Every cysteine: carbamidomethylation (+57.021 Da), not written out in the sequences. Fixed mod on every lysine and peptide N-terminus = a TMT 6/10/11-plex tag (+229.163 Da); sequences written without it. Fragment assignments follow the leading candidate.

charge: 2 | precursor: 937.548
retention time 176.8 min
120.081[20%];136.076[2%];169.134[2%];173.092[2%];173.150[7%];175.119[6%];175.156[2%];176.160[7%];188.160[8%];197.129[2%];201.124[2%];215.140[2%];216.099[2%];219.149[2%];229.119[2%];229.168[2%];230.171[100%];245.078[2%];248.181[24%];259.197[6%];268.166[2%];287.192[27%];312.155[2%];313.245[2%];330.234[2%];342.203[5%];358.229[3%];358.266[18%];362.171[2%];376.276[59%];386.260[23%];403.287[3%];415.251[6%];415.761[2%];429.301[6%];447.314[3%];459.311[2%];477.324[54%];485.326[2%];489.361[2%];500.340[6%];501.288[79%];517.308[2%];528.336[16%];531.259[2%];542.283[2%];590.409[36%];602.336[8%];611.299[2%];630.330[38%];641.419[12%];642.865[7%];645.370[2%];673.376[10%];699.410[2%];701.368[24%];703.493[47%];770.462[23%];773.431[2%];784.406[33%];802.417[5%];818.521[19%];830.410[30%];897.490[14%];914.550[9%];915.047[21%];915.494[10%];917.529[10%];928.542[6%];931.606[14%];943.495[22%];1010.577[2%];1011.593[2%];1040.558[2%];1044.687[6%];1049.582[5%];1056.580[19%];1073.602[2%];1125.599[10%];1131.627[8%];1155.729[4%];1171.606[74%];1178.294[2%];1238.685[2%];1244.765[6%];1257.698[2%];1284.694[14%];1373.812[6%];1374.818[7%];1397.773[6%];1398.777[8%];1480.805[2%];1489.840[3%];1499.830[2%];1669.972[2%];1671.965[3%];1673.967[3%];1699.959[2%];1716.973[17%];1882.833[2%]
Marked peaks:
| m/z | ion |
|---|---|
| 376.276 | y1 |
| 477.324 | y2 |
| 590.409 | y3 |
| 703.493 | y4 |
| 818.521 | y5 |
| 931.606 | y6 |
| 1044.687 | y7 |
| 1244.765 | y9 |
| 1373.812 | y10 |
| 287.192 | b1 |
| 386.260 | b2 |
| 501.288 | b3 |
| 630.330 | b4 |
| 701.368 | b5 |
| 830.410 | b6 |
| 943.495 | b7 |
| 1056.580 | b8 |
| 1171.606 | b9 |
| 1284.694 | b10 |
| 1397.773 | b11 |
| 459.311 | y2-18 |
| 1155.729 | y8-18 |
| 1480.805 | b12-18 |
| 259.197 | a1 |
| 358.266 | a2 |
| 602.336 | a4 |
| 673.376 | a5 |
| 802.417 | a6 |
| 915.494 | a7 |
| 928.542 | prec-18^2 |
| 197.129 | internal LT-18 |
| 201.124 | internal ID-28 |
| 215.140 | internal LT |
| 229.119 | internal ID |
| 245.078 | internal DE |
| 342.203 | internal IID |
| 230.171 | intact tag |
| 1374.818 | y10 13C |
| 1398.777 | b11 13C |
Candidate peptides:
#1 GVDEAT(fo)IIDILTK	probable, 90%
Modified residues: formylation on T6; Chemical formula: C78[13C]8H146N16[15N]2O27; Backbone bonds with an ion: 12 of 12; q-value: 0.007

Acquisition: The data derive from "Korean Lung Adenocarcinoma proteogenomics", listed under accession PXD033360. The sample material stems from Homo sapiens. Recorded for this sample: material: lung tissue; clinical group: never-smoker lung adenocarcinoma without EGFR or ALK alteration; extract: tryptic peptides, high-pH reversed-phase fraction, global proteome; fraction: 21. The protein sample was treated with trypsin for digestion. Tandem mass spectra were obtained on Q Exactive by means of HCD fragmentation.